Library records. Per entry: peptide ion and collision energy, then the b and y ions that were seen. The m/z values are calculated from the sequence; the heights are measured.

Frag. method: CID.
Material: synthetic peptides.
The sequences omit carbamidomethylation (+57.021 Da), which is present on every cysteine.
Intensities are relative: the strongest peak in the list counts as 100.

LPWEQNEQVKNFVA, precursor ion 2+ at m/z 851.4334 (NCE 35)
397.2234 4 b3
450.2347 2 y4
526.2660 8 b4
578.3297 31 y5
588.8040 11 y10^2+
626.8196 5 b10^2+
653.3253 2 y11^2+
654.3246 8 b5
677.3981 10 y6
683.8411 10 b11^2+
746.3650 8 y12^2+
757.3754 56 b12^2+
768.3675 9 b6
794.8914 37 y13^2+
805.4567 7 y7
806.9095 79 b13^2+
897.4101 15 b7
934.4993 3 y8
1025.4686 25 b8
1048.5422 5 y9
1124.5371 100 b9
1176.6007 5 y10
1252.6321 16 b10
1305.6433 5 y11
1366.6750 2 b11
1491.7227 4 y12
1513.7434 2 b12

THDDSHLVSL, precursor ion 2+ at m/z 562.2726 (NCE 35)
219.1339 22 y2
239.1139 15 b2
318.2024 6 y3
347.1330 14 b6^2+
354.1408 3 b3
385.7058 2 y7^2+
403.6750 91 b7^2+
431.2864 21 y4
453.2092 100 b8^2+
469.1678 9 b4
496.7253 85 b9^2+
511.7487 6 y9^2+
556.1998 2 b5
568.3453 2 y5
655.3774 6 y6
693.2587 15 b6
770.4043 3 y7
806.3428 22 b7
885.4312 21 y8
905.4112 35 b8
992.4432 4 b9

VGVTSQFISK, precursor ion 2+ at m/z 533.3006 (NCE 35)
157.0972 3 b2
234.1448 20 y2
256.1656 15 b3
311.6816 1 y5^2+
347.2289 8 y3
357.2133 13 b4
405.7214 3 y7^2+
444.2453 3 b5
455.2556 32 y8^2+
483.7664 4 y9^2+
494.2973 16 y4
572.3038 4 b6
622.3559 16 y5
709.3879 58 y6
719.3723 5 b7
810.4356 100 y7
832.4564 17 b8
909.5040 14 y8
919.4883 4 b9
966.5255 21 y9

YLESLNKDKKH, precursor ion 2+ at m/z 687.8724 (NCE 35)
277.1547 4 b2
284.1717 4 y2
406.1973 3 b3
412.2667 14 y3
441.7614 1 y7^2+
485.2774 10 y8^2+
527.2936 4 y4
546.2902 1 b9^2+
549.7988 10 y9^2+
606.3134 5 b5
610.3377 44 b10^2+
655.3886 8 y5
720.3563 2 b6
769.4315 6 y6
848.4512 4 b7
882.5156 4 y7
963.4782 31 b8
969.5476 10 y8
1091.5731 23 b9
1098.5902 5 y9
1219.6681 100 b10

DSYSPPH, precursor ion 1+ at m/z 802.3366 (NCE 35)
253.1295 6 y2
350.1823 100 y3
437.2143 17 y4
453.1616 2 b4
550.2144 5 b5
600.2776 3 y5
647.2672 3 b6
687.3097 30 y6

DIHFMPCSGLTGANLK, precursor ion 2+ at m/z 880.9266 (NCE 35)
366.1772 16 b3
502.2984 2 y5
513.2456 28 b4
559.2872 2 y11^2+
603.3461 3 y6
644.2861 28 b5
658.7917 1 b12^2+
694.3103 2 b13^2+
716.4301 2 y7
741.3389 1 b6
751.3318 2 b14^2+
766.8710 35 y14^2+
773.4516 4 y8
807.8738 3 b15^2+
823.4131 27 y15^2+
860.4836 3 y9
901.3695 1 b7
1020.5143 2 y10
1117.5670 100 y11
1158.5071 3 b10
1248.6075 33 y12
1259.5547 2 b11
1387.6133 3 b13
1395.6759 19 y13
1501.6562 2 b14
1614.7404 2 b15

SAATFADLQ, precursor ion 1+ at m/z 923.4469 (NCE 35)
446.2245 3 y4
478.2296 3 b5
549.2667 8 b6
593.2930 12 y5
664.2937 27 b7
694.3406 14 y6
765.3777 11 y7
777.3777 100 b8

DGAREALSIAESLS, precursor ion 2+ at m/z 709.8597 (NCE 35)
306.1660 9 y3
400.1939 6 b4
400.6985 18 b8^2+
435.2086 9 y4
457.2405 3 b9^2+
492.7591 12 b10^2+
506.2457 32 y5
529.2365 9 b5
557.2804 50 b11^2+
588.3170 3 y11^2+
600.2736 18 b6
600.7964 100 b12^2+
619.3297 12 y6
623.8355 3 y12^2+
652.3463 21 y13^2+
657.3384 68 b13^2+
713.3577 9 b7
800.3897 18 b8
819.4458 9 y8
890.4829 6 y9
913.4738 97 b9
984.5109 38 b10
1113.5535 59 b11
1200.5854 21 b12

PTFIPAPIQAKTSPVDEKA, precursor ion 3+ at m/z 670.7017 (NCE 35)
329.6740 2 y6^2+
346.1761 6 b3
347.1925 4 y3
459.2602 8 b4
627.3501 5 b6
643.8512 1 y12^2+
658.3406 1 y6
692.3776 5 y13^2+
724.4028 1 b7
725.4086 1 b14^2+
727.8961 2 y14^2+
745.3727 2 y7
774.9429 5 b15^2+
776.4225 100 y15^2+
832.9645 13 y16^2+
846.4203 2 y8
896.9776 3 b17^2+
906.4987 22 y17^2+
957.0226 6 y18^2+
974.5153 4 y9
1045.5524 3 y10